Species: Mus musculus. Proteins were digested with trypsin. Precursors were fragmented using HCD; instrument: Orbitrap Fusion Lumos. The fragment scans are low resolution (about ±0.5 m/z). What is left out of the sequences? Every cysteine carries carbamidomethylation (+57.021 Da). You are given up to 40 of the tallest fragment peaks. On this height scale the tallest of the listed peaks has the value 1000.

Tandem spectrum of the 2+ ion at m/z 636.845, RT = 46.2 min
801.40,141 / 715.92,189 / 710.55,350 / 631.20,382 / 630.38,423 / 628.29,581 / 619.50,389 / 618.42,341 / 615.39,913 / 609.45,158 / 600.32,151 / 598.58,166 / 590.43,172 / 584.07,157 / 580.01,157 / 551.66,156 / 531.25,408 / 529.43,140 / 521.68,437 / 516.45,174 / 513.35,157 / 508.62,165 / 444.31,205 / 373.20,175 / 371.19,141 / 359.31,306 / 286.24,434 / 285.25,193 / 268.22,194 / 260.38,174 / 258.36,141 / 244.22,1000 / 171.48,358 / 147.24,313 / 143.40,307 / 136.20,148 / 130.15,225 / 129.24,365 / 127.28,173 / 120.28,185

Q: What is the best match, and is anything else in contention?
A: GLSDVK[Carbamyl]VATDPK 0.90

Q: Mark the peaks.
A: y1-H2O+ at 129.24 | a2+ at 143.40 | y1+ at 147.24 | y2+ at 244.22 | b3+ at 258.36 | y3+ at 359.31 | b4+ at 373.20 | a5+ at 444.31 | y9++ at 508.62 | y5-H2O+ at 513.35 | y5+ at 531.25 | p-H2O++ at 628.29 | y6+ at 630.38 | y7+ at 801.40

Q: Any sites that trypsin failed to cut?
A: None present.

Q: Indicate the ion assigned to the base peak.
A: mz=244.22; ion=y2+; description=the last 2 residues (PK), charge 1+

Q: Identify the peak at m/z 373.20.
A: m/z 373.20 is labelled b4+, which refers to the first 4 residues (GLSD), charge 1+.

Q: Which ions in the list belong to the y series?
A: y1, y2, y3, y5, y6, y7 and y9.